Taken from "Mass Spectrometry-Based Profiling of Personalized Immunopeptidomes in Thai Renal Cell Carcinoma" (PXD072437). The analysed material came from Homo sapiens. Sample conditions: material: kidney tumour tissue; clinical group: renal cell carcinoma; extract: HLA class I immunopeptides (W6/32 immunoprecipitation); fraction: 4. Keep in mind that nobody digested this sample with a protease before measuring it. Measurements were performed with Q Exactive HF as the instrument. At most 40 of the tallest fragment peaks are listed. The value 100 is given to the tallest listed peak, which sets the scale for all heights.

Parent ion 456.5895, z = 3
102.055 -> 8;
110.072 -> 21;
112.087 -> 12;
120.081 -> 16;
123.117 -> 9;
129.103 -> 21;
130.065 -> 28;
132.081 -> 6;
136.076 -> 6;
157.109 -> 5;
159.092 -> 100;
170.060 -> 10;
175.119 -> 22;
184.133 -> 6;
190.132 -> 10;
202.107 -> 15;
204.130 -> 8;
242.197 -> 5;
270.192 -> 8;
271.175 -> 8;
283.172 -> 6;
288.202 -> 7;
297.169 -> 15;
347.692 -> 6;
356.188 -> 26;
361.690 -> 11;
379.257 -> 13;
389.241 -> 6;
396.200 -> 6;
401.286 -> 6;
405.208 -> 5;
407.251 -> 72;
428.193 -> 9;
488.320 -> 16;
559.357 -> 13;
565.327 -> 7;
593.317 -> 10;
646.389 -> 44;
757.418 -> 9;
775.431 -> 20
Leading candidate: RIHWESASLLR (99%)
Modifications: none
Precursor mass error: -0.2 ppm
Share of listed intensity explained: 70%
Bond coverage: 9 of 10
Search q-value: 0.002
Species: Homo sapiens
Order not fixed by the main ion series: R1-I2
Labelled peaks: 175.119 (y1), 288.202 (y2), 401.286 (y3), 488.320 (y4), 559.357 (y5), 646.389 (y6), 775.431 (y7), 270.192 (b2), 407.251 (b3), 204.130 (b3++), 297.169 (b4++), 361.690 (b5++), 405.208 (b6++), 157.109 (y1-H2O), 271.175 (y2-NH3), 757.418 (y7-H2O), 389.241 (b3-H2O), 396.200 (b6-H2O++), 242.197 (a2), 379.257 (a3), 102.055 (imm(E)), 110.072 (imm(H)), 112.087 (imm(R-NH3)), 159.092 (imm(W))